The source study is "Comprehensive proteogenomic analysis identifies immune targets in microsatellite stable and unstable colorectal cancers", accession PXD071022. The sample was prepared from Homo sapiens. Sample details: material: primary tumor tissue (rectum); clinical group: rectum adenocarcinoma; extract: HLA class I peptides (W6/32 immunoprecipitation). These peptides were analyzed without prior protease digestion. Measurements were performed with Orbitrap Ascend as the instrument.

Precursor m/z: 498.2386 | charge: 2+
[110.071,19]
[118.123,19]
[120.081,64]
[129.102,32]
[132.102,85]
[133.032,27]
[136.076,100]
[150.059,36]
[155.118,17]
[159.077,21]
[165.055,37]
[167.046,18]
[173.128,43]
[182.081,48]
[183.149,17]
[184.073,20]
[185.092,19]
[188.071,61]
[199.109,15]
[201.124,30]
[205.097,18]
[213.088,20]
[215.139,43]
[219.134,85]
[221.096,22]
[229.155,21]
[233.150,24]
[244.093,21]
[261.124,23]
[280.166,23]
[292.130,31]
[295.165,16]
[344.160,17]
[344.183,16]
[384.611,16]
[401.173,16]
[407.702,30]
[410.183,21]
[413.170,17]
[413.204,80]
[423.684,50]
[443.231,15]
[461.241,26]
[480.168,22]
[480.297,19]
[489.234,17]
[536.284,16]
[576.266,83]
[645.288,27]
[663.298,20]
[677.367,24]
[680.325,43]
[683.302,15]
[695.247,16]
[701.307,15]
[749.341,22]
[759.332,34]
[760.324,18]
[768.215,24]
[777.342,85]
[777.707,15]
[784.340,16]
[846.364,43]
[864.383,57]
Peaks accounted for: 132.102 y1 +L; 219.134 y2 +S; 261.124 b2 +YP; 461.241 b4 +TV; 576.266 b5 +D; 663.298 b6 +S; 777.342 b7 +N; 201.124 y2-H2O; 344.160 b3-H2O; 443.231 b4-H2O; 645.288 b6-H2O; 759.332 b7-H2O; 846.364 b8-H2O; 489.234 parent-H2O++; 413.204 int(PTVD); 136.076 Imm-Y
Interpretation: YPTVDSNSL
Conf.: high, 85%
Other candidates: PYTVDSNSL (very low, 15%)
Modified residues: none; Calculated monoisotopic mass: 994.4607 Da; Mass error: +1.9 ppm; Bonds covered: 6 of 8; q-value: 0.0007; Organism: Homo sapiens